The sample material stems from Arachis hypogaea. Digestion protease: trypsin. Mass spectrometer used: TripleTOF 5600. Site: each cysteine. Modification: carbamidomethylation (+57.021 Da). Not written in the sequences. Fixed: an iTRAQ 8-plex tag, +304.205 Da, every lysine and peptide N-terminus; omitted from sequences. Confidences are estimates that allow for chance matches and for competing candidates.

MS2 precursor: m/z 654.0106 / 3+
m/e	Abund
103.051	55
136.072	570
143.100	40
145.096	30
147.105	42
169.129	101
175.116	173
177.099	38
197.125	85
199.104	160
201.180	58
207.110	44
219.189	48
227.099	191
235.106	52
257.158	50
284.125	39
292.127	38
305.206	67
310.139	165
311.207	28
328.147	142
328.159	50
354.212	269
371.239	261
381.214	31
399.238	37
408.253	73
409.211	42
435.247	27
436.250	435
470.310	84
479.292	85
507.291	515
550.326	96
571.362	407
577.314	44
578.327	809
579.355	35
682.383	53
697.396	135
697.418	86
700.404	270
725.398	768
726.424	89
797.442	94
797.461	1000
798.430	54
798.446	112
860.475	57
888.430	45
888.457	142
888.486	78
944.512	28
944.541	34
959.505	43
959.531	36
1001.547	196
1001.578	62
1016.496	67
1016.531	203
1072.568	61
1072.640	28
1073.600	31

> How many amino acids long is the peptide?
Its length is 15 residues.

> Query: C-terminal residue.
Arginine, R.

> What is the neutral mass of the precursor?
1959.010 Da, found by subtracting 1.00728 from the m/z and multiplying the difference by 3.

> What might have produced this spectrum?
MAAFYAGFPETVPVR
Conf.: 0.99

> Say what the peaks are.
175.116,y1
235.106,int. YA
257.158,y2-NH3
292.127,int. YAG
354.212,y3-NH3
371.239,y3
408.253,a1
436.250,b1
470.310,y4
479.292,a2
507.291,b2
550.326,a3
571.362,y5
578.327,b3
682.383,y6-H2O
700.404,y6
725.398,b4
797.461,y7
888.457,b5
944.512,y8
959.505,b6
1001.547,y9
1016.531,b7
1072.568,y10

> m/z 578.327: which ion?
Identity of m/z 578.327: b3 - the first 3 residues (MAA), charge 1+.

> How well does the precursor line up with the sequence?
Calc. m/z 654.0150, error -6.7 ppm.

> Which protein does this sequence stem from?
acetyl-CoA C-acyltransferase (PKT, A0A0R4UXQ1), residues 119 to 133; number of other genes with the same peptide: 1.

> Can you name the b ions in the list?
b1, b2, b3, b4, b5, b6 and b7.